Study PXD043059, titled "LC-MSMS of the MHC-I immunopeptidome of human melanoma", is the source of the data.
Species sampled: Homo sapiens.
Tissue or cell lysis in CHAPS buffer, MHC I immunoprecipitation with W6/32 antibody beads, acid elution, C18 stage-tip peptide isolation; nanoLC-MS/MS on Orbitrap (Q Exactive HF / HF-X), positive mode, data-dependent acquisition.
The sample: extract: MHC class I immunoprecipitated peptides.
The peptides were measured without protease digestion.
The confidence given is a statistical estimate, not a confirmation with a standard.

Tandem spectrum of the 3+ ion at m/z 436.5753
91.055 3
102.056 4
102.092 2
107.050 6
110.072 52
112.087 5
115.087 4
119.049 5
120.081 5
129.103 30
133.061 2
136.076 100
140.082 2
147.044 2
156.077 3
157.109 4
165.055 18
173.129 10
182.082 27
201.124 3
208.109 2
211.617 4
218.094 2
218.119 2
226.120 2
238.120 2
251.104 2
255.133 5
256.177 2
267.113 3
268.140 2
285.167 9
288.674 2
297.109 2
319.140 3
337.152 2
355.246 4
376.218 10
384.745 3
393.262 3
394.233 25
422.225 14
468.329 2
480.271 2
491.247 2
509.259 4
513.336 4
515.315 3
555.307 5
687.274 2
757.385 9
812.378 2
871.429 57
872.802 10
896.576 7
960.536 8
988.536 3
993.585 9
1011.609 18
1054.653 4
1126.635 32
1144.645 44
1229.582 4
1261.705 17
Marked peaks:
182.08 y1 +Y
297.11 y2 +D
256.18 b2 +RV
355.25 b3 +V
468.33 b4 +L
384.75 b7^2 +RSG
896.58 b8 +K
1011.61 b9 +D
1126.64 b10 +D
555.31 b10-NH3^2
112.09 immonium R-NH3
136.08 immonium Y
First choice: RVVLRSGKDDY
Conf.: very strong
Other possibilities: nothing close
Formula: C56H94N18O18 | Precursor mass error: +3.6 ppm | Explained intensity: 32% | Protein: Tyrosine-protein phosphatase non-receptor type 23 (PTPN23, Q9H3S7) | Residues: 1233-1243